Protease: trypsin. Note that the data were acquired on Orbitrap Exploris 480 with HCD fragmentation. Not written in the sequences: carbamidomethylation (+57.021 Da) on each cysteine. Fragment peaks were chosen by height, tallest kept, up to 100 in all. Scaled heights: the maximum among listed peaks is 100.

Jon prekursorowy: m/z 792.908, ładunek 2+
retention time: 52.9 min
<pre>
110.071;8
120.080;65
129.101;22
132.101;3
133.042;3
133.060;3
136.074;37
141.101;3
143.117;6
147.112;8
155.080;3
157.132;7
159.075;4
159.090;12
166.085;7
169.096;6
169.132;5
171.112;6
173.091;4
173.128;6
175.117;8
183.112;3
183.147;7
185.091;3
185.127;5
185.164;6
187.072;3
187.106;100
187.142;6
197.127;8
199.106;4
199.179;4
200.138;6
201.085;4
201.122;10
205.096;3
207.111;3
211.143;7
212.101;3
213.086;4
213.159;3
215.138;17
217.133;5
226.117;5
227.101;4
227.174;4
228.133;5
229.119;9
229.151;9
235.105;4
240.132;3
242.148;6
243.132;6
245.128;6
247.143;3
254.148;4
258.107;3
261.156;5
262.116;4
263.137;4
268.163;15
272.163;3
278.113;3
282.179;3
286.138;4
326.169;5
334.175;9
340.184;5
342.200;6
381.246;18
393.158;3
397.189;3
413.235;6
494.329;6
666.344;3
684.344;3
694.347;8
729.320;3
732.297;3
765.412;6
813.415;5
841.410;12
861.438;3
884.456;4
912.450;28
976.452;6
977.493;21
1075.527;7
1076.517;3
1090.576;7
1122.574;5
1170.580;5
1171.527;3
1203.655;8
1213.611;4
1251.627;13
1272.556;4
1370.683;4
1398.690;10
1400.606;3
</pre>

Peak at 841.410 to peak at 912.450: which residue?
A residue mass of 71.037, that of alanine (A), matches the observed gap of 71.040.

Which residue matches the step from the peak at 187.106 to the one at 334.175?
The gap is 147.069, which matches phenylalanine (F), residue mass 147.068.

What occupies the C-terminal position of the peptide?
Alanine (A)

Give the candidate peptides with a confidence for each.
LDGASLHFAPLEFPA (99%)

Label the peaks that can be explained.
187.11 y2
334.18 y3
229.12 b2
286.14 b3
694.35 b7
841.41 b8
912.45 b9
1122.57 b11
1251.63 b12
1398.69 b13
169.10 y2-H2O
201.12 a2
813.42 a8
884.46 a9
282.18 internal APL
340.18 internal PLE
110.07 H immonium
120.08 F immonium

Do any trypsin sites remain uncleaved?
Missed sites: 0.